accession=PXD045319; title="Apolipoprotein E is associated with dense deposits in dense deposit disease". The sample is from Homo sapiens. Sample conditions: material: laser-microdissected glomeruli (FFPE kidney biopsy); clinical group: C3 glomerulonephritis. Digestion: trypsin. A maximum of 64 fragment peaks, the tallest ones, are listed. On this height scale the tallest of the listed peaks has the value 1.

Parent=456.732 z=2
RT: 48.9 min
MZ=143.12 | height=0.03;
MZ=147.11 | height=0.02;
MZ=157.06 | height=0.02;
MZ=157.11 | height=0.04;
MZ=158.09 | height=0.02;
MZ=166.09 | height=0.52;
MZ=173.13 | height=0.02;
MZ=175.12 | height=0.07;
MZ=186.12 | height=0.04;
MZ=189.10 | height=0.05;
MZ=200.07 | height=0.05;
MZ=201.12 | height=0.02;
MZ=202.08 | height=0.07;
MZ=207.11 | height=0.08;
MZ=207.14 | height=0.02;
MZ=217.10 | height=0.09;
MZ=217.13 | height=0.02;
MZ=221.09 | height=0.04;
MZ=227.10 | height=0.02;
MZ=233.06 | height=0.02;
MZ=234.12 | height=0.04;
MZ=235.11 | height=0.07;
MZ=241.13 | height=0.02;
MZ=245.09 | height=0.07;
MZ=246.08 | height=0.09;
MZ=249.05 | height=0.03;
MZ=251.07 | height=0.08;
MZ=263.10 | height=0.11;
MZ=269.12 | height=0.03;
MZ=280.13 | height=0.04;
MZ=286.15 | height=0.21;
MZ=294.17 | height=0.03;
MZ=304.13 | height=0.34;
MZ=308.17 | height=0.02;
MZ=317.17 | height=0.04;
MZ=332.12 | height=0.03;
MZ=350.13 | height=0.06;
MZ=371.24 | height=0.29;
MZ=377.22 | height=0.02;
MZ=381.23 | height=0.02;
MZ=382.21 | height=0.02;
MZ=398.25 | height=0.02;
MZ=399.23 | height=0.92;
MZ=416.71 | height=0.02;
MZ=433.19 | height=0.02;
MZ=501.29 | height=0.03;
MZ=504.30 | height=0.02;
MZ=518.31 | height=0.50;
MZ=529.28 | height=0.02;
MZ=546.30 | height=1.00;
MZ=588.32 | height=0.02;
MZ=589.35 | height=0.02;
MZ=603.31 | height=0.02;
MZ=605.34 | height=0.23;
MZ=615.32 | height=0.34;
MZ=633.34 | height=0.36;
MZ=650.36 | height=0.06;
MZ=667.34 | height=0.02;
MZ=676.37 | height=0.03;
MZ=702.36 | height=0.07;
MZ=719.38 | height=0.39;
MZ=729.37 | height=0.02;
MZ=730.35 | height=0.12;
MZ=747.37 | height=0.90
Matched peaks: 546.30: b4; 399.23: b3; 747.37: b6; 166.09: y1; 518.31: a4; 719.38: a6; 633.34: b5; 615.32: b5-H2O; 371.24: a3; 605.34: a5; 286.15: b2; 730.35: b6-NH3; 263.10: y2-NH3; 217.10: FS-H2O internal; 207.11: FS-CO internal; 235.11: FS internal; 202.08: SN internal; 350.13: y3-NH3; 317.17: b5(2+); 280.13: y2; 269.12: b2-NH3; 729.37: b6-H2O; 382.21: b3-NH3; 381.23: b3-H2O; 308.17: b5-H2O(2+); 529.28: b4-NH3
Peptide call: REIFSNF (99%)
Chemical formula: C42H61N11O12 | Calculated mass: 911.4501 Da | Explained intensity: 81% | From protein: Na(+)/H(+) exchange regulatory cofactor NHE-RF2 (NHERF2, Q15599) | Residues: 331-337 | Order not shown by the fragments: R1-E2